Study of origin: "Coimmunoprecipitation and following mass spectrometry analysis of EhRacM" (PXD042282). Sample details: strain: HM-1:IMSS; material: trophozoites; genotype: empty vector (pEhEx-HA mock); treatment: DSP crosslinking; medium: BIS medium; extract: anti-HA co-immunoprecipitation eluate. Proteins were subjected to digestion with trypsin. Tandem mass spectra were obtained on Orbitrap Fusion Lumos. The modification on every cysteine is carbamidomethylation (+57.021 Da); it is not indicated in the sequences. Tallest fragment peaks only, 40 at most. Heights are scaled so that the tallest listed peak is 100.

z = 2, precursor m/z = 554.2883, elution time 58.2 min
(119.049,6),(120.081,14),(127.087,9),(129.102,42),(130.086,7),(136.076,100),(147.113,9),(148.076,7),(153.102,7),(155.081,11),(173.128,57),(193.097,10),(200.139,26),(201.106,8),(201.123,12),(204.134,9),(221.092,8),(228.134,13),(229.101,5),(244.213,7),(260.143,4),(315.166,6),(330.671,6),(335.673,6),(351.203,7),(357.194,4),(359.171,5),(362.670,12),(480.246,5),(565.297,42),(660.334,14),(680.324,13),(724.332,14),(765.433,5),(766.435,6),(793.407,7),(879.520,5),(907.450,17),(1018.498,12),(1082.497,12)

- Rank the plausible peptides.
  {"SLNIDPSSFK": "99%"}

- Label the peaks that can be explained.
  - a2, 173.128
- y1-H2O, 129.102
- y5, 565.297
- y8, 907.450
- imm. F, 120.081
- y6, 680.324
- b2, 201.123
- y1, 147.113
- y7, 793.407
- y1-NH3, 130.086
- b3, 315.166